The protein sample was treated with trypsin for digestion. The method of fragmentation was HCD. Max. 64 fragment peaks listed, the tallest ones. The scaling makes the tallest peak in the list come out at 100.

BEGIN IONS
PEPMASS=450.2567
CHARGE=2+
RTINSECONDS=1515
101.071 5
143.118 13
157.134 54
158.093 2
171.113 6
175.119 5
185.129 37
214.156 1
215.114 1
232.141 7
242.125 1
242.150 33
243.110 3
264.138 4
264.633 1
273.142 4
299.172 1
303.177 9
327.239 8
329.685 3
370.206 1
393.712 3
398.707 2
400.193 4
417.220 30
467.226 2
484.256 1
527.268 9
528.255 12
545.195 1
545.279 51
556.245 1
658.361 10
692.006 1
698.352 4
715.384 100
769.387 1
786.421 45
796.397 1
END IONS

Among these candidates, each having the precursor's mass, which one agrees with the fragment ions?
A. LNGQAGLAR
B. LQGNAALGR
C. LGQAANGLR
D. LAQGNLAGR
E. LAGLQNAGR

The answer is E. Series b and y, matched ions: 4 for A, 9 for B, 6 for C, 9 for D and 13 for E.

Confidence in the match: 0.99
Interpreted peaks: 175.119 (y_1), 232.141 (y_2), 303.177 (y_3), 417.220 (y_4), 545.279 (y_5), 273.142 (y_5++), 658.361 (y_6), 329.685 (y_6++), 715.384 (y_7), 786.421 (y_8), 393.712 (y_8++), 185.129 (b_2), 242.150 (b_3), 158.093 (y_1-NH3), 215.114 (y_2-NH3), 400.193 (y_4-NH3), 528.255 (y_5-NH3), 264.633 (y_5-NH3++), 698.352 (y_7-NH3), 769.387 (y_8-NH3), 157.134 (a_2), 214.156 (a_3), 143.118 (internal GL-CO), 171.113 (internal GL), 243.110 (internal QN), 299.172 (internal GLQ), 370.206 (internal AGLQ), 101.071 (Imm-Q)